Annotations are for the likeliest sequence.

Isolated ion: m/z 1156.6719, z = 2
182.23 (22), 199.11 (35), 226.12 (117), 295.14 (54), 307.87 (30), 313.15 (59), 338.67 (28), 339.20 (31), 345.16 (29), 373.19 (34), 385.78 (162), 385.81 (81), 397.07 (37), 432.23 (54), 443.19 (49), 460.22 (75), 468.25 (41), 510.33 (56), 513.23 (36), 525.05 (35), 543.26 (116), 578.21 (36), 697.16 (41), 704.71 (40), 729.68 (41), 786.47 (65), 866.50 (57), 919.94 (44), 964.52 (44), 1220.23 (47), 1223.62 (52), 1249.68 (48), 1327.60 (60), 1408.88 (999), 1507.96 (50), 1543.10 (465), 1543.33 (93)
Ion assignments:
  786.47 y7
  1408.88 y13
  1507.96 y14
  295.14 int PTN-H2O
  313.15 int PTN
  460.22 int PTNF
  510.33 int PSILV
Plausible peptides:
- MLPTNFTVPSILVIQDIIGIK, probability 60%
Observed mass: 2311.329 Da

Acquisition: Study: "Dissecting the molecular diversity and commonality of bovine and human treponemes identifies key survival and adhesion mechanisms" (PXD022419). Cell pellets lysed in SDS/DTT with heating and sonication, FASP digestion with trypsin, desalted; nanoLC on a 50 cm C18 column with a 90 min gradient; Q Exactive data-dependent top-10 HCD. Conditions of this sample: organism: Treponema phagedenis; material: cell pellet. The sample was digested using trypsin. Data were collected on Q Exactive.